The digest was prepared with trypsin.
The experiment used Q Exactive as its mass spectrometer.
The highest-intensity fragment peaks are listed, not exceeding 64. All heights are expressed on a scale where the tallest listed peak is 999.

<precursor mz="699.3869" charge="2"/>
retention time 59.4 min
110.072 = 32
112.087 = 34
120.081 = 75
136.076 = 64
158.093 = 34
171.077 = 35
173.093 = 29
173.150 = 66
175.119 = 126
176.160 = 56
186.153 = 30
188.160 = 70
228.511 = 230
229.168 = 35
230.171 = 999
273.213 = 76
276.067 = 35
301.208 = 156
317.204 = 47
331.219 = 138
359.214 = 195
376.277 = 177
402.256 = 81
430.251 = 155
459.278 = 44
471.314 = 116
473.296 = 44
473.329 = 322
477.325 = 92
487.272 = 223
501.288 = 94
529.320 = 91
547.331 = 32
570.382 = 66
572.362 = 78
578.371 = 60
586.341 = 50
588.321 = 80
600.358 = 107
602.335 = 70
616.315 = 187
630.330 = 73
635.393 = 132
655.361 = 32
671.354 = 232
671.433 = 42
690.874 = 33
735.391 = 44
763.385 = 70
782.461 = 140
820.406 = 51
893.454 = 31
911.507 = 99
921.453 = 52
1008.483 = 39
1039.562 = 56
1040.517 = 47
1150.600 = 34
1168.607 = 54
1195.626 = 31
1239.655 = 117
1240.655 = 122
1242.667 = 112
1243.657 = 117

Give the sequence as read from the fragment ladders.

Given a precursor m/z of 699.3869 and a charge of 2+, the neutral mass equals 1396.759 Da.

y fragments, read from the C-terminus, starting with one water and one proton (19.018):
y1 376.277: +357.259 = K(+229.16)
y2 477.325: +101.048 = T
y3 578.371: +101.046 = T
y4 635.393: +57.022 = G
y5 782.461: +147.068 = F
y6 911.507: +129.046 = E
y7 1039.562: +128.055 = Q
From the last y ion up to MH+: 358.20 = E with the terminal +229.16

In the b series, reading runs from the N-terminus and begins at a proton (1.007):
b1 359.214: +358.207 = E with the terminal +229.16
b2 487.272: +128.058 = Q
b3 616.315: +129.043 = E
b4 763.385: +147.070 = F
b5 820.406: +57.021 = G
b6 921.453: +101.047 = T
Last b -> MH+ - H2O (whole peptide): 458.30 = a gap, perhaps K(+229.16) + T

(tmt)-EQEFGTTK(tmt) matches; calculated mass 1396.760 Da.

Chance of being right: 99%
Fragment matches: 120.081 -> immonium F, 230.171 -> tag ion, 331.219 -> a1, 359.214 -> b1, 376.277 -> y1, 459.278 -> a2, 477.325 -> y2, 487.272 -> b2, 578.371 -> y3, 588.321 -> a3, 616.315 -> b3, 635.393 -> y4, 690.874 -> prec-17^2+, 735.391 -> a4, 763.385 -> b4, 782.461 -> y5, 820.406 -> b5, 893.454 -> a6, 911.507 -> y6, 921.453 -> b6, 1039.562 -> y7